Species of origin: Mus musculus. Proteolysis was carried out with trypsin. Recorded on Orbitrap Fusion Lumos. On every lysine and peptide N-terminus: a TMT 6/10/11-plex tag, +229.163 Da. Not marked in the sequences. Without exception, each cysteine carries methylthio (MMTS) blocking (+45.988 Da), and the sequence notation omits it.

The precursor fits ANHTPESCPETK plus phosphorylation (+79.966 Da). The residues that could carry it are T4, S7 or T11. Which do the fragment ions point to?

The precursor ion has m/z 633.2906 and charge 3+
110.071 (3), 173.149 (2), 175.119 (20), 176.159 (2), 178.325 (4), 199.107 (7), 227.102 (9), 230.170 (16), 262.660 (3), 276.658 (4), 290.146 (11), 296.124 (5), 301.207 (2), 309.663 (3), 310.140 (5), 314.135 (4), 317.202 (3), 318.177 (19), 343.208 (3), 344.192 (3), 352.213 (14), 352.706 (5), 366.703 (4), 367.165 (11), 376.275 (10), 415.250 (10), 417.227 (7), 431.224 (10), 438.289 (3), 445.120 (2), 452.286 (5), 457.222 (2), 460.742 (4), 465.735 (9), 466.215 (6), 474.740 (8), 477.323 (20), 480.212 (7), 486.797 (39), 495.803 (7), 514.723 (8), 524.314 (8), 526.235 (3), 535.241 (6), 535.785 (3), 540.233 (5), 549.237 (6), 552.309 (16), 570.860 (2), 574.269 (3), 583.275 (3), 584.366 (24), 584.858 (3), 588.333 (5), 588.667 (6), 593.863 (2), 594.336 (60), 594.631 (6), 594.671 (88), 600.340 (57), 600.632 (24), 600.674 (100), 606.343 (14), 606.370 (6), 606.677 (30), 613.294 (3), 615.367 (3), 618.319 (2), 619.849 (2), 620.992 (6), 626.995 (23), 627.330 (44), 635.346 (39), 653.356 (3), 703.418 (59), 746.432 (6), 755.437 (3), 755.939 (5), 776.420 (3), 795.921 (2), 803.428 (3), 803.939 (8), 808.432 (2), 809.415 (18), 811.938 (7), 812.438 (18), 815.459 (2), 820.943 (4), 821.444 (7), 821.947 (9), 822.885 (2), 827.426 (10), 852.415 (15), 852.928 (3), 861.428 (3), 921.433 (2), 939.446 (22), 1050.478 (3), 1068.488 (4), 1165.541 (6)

Agreement with b4(2+) at 367.165, b6(2+) at 480.212 and y6 at 939.446 is found for T4 but not for S7. y2 at 477.323, y4 at 703.418 and y6 at 939.446: consistent with T4, not with T11. So it is T4: ANHT[+79.9663]PESCPETK.

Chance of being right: 99%
Annotated peaks: 110.071 immonium H | 230.170 cleaved tag | 276.658 b3(2+) | 296.124 int. PES-18 | 301.207 b1 | 314.135 int. PES | 318.177 b4-98(2+) | 343.208 y4-18(2+) | 352.213 y4(2+) | 366.703 b5-98(2+) | 367.165 b4(2+) | 376.275 y1 | 415.250 b2 | 431.224 b6-98(2+) | 474.740 b7-98(2+) | 477.323 y2 | 480.212 b6(2+) | 514.723 b7-18(2+) | 524.314 a3 | 526.235 y7-17(2+) | 549.237 b8-98(2+) | 552.309 b3 | 574.269 y8-18(2+) | 583.275 y8(2+) | 600.632 p-98(3+) | 606.370 y3 | 635.346 b4-98 | 703.418 y4 | 852.415 y5 | 921.433 y6-18 | 939.446 y6 | 1050.478 y7-18 | 1068.488 y7 | 1165.541 y8